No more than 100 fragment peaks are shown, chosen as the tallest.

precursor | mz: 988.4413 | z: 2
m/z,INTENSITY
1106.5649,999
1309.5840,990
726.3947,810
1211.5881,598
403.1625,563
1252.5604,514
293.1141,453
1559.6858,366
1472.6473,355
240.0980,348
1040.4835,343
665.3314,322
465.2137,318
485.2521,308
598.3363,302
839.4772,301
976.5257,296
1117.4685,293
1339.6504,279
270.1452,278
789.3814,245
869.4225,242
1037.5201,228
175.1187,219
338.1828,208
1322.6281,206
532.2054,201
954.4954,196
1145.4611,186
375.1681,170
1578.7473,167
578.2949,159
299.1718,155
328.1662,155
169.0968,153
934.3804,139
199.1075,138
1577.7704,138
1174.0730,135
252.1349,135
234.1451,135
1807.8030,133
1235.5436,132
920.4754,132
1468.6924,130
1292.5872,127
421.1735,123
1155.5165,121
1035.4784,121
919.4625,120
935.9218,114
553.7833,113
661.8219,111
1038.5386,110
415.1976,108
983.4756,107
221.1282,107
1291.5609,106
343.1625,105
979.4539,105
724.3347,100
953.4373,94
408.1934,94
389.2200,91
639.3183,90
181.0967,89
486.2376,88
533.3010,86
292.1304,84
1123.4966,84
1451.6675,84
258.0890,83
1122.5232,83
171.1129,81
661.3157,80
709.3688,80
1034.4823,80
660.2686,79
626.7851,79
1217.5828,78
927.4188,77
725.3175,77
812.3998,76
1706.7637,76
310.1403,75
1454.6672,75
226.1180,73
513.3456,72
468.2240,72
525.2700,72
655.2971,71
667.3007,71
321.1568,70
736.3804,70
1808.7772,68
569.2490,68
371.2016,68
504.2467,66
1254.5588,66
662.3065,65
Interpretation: APTFSYGPDGNGFSLGC(+71.04)SK
P(correct): 90%
Calculated monoisotopic mass: 1974.8782 Da
Precursor mass error: -5.1 ppm
Intensity explained: 33%
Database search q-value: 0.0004
Protein: Palmitoyltransferase ZDHHC20 (ZDHHC20, Q5W0Z9)
Residues: 247-265
Organism: Homo sapiens
Residues the ladder does not order: A1-P2, S18-K19
Fragment assignments:
b2	169.10
y2	234.15
b3-H2O	252.13
b3	270.15
internal GFS	292.13
y3	408.19
y4	465.21
b5-H2O	486.24
b5	504.25
y11-H2O++	569.25
y5	578.29
y12++	626.79
a6	639.32
y13++	655.30
y6	665.33
b6	667.30
b7	724.33
y7	812.40
y8	869.42
parent-H2O++	979.45
y9	983.48
y10	1040.48
y11	1155.52
y12-NH3	1235.54
y12	1252.56
y13-H2O	1291.56
y13	1309.58
y14	1472.65
y15	1559.69
y16	1706.76
y17	1807.80

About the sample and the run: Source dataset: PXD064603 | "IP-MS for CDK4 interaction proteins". This one is from Homo sapiens. Sample details: strain: HEK-293T; material: cells; genotype: Flag-CDK4 overexpression; treatment: anti-Flag immunoprecipitation; time: 48 h after transfection; extract: Flag M2-agarose pull-down, SDS-PAGE. For digestion, trypsin was used. The peptide ions were fragmented by HCD; the mass spectrometer was Orbitrap Fusion Lumos.